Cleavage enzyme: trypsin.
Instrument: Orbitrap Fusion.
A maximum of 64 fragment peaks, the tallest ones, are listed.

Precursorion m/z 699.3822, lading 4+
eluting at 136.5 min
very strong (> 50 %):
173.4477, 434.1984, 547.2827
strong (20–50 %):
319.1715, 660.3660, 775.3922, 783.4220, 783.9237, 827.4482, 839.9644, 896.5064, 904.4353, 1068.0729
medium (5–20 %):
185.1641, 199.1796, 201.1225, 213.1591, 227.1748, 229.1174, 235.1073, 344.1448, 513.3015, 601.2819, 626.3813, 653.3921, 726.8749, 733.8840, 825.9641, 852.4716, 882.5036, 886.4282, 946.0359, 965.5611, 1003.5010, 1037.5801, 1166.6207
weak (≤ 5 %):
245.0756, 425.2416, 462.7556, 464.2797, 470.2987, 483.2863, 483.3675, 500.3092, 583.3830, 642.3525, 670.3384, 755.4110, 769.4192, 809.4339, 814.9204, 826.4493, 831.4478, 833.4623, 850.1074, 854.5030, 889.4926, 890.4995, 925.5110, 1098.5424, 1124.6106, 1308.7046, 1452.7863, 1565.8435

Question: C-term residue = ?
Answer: Arginine (R)

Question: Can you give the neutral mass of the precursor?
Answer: Taking the proton mass 1.00728 off the m/z and then multiplying by 4 gives 2793.500 Da.

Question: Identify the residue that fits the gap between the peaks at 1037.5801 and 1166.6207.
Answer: Between the peaks lies a gap of 129.0406, matching glutamate (E), for which the residue mass is 129.0426.

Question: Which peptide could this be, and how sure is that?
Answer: IIKDLDEPLEGKDVLIVEDIIDSGR
Probability correct: 0.99

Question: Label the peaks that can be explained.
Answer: y3 319.17, y4 434.20, y5 547.28, y6 660.37, y7 775.39, y8 904.44, y9 1003.50, b2 227.17, b4 470.30, b5 583.38, b7 827.45, b8(2+) 462.76, b9 1037.58, b10 1166.62, b13(2+) 733.88, b14 1565.84, b14(2+) 783.42, b15(2+) 839.96, b16(2+) 896.51, b17(2+) 946.04, b19(2+) 1068.07, b20(2+) 1124.61, y6-18 642.35, y8-18 886.43, b7-18 809.43, b15-17(2+) 831.45, a2 199.18, int. VL-28 185.16, int. DL-28 201.12, int. VL 213.16, int. DL 229.12, int. DE 245.08, int. DLD 344.14, b14(2+) isotope 783.92

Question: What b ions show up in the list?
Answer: b2, b4, b5, b7, b8, b9, b10, b13, b14, b15, b16, b17, b19 and b20.

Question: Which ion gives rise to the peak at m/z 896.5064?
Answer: m/z 896.5064 is assigned as b16(2+), that is, the first 16 residues (IIKDLDEPLEGKDVLI), charge 2+.

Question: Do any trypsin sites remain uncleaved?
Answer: 2 found, after K3 and K12.

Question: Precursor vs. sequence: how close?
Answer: Error -0.5 ppm vs. calculated m/z 699.3826.